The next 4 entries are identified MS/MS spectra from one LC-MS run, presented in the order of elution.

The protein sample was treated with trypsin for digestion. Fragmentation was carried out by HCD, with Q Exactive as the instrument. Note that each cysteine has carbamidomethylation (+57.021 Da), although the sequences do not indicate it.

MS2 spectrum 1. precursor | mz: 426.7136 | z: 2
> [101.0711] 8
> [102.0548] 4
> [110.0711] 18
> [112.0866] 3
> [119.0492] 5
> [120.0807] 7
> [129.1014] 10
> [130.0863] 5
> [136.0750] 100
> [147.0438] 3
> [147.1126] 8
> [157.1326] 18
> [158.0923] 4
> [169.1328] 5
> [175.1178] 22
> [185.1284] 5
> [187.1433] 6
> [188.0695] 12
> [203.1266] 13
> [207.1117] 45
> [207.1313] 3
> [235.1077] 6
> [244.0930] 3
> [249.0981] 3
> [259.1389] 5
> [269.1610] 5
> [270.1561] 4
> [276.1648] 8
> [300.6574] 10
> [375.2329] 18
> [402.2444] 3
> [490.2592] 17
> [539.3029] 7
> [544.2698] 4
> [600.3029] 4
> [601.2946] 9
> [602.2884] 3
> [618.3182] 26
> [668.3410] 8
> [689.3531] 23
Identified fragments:
mz,ion
101.0711,Q immonium
112.0866,R-NH3 immonium
136.0750,Y immonium
158.0923,y1-NH3
175.1178,y1
207.1117,a2
235.1077,b2
244.0930,internal QD
259.1389,y2-NH3
276.1648,y2
300.6574,y5-H2O^2+
375.2329,y3
490.2592,y4
600.3029,y5-H2O
601.2946,y5-NH3
618.3182,y5
689.3531,y6
Rank 1: YAQDVTR
Est. probability: 0.95
Chemical formula: C36H57N11O13 | Theoretical neutral mass: 851.4137 Da | Bond coverage: 6 of 6 | Residues the ladder does not order: none

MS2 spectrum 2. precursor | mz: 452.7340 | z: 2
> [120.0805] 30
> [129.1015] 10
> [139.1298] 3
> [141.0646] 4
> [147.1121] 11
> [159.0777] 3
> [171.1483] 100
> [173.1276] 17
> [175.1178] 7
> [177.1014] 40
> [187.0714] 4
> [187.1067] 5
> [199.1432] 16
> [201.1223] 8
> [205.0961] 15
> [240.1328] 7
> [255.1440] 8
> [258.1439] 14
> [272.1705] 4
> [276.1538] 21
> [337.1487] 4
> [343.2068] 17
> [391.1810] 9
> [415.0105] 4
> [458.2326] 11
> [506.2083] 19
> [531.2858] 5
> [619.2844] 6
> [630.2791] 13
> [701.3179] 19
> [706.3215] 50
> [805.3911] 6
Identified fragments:
mz,ion
129.1015,y1-H2O
147.1121,y1
171.1483,a2
173.1276,internal SI-CO
187.1067,internal VS
199.1432,b2
201.1223,internal SI
258.1439,y2-H2O
276.1538,y2
391.1810,y3
506.2083,y4
619.2844,y5
706.3215,y6
805.3911,y7
Rank 1: VVSIDDEK
Est. probability: 0.99
Chemical formula: C38H65N9O16 | Theoretical neutral mass: 903.4549 Da | Bond coverage: 7 of 7 | Residues the ladder does not order: none

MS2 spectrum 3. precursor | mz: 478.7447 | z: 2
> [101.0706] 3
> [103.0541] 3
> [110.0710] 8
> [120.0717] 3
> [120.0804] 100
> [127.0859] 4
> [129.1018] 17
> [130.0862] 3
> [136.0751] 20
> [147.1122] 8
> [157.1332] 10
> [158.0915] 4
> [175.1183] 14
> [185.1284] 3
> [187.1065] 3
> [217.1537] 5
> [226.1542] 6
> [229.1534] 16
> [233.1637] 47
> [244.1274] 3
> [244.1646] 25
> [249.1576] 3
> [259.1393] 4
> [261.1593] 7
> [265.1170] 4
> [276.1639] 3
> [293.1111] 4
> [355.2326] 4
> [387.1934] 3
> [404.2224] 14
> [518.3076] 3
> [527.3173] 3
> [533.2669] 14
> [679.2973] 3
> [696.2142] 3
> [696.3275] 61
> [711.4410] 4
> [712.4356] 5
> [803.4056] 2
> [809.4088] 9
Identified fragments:
mz,ion
101.0706,Q immonium
120.0804,F immonium
136.0751,Y immonium
158.0915,y1-NH3
175.1183,y1
233.1637,a2
259.1393,y2-NH3
261.1593,b2
265.1170,internal YE-CO
276.1639,y2
293.1111,internal YE
387.1934,y3-NH3
404.2224,y3
533.2669,y4
679.2973,y5-NH3
696.3275,y5
809.4088,y6
Rank 1: FLYEQTR
Est. probability: 0.95
Chemical formula: C44H65N11O13 | Theoretical neutral mass: 955.4763 Da | Bond coverage: 6 of 6 | Residues the ladder does not order: none

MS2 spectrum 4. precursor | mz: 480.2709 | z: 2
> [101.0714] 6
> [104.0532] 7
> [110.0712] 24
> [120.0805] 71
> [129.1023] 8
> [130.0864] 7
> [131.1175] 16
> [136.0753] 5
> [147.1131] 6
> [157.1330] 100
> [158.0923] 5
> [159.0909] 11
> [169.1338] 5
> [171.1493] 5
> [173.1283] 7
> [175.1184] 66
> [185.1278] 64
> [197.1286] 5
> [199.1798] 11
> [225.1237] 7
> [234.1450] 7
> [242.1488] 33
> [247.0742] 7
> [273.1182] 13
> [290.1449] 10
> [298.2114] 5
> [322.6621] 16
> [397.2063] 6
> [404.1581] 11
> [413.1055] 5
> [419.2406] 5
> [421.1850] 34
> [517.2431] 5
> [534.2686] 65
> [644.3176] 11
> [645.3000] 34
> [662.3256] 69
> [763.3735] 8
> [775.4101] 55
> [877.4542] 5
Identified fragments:
mz,ion
101.0714,Q immonium
104.0532,M immonium
157.1330,a2
158.0923,y1-NH3
175.1184,y1
185.1278,b2
242.1488,internal IQ
247.0742,internal MD
273.1182,y2-NH3
290.1449,y2
298.2114,b3
322.6621,y5-H2O^2+
404.1581,y3-NH3
421.1850,y3
517.2431,y4-NH3
534.2686,y4
644.3176,y5-H2O
645.3000,y5-NH3
662.3256,y5
775.4101,y6
Rank 1: ALIQIMDR
Est. probability: 0.98
Chemical formula: C41H74N12O12S | Theoretical neutral mass: 958.5270 Da | Bond coverage: 6 of 7 | Residues the ladder does not order: A1-L2